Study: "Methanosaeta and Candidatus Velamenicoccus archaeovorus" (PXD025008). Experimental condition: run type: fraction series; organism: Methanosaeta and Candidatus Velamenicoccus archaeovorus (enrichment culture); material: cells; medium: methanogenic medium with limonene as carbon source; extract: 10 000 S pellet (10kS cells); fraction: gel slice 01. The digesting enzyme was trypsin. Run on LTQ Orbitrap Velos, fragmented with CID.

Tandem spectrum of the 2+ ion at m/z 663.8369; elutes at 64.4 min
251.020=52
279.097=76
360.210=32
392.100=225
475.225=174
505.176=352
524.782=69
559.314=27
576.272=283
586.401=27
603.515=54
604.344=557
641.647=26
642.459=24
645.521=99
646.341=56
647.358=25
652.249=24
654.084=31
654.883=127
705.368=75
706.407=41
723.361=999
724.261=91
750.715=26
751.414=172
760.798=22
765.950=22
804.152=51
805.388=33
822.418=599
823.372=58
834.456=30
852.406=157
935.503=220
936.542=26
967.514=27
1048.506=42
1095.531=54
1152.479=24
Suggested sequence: DYLLVFTDQGR
How sure: 99%
Calculated mass: 1325.6616 Da | Matched intensity: 65% | Cleavages seen: 8 of 10 | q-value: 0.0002 | Observed mass: 1325.659 Da
Assignments:
279.097 → b2+
360.210 → y3+
475.225 → y4+
524.782 → y9++
576.272 → y5+
604.344 → b5+
723.361 → y6+
751.414 → b6+
805.388 → y7-NH3+
822.418 → y7+
834.456 → b7-H2O+
935.503 → y8+
967.514 → b8+
1095.531 → b9+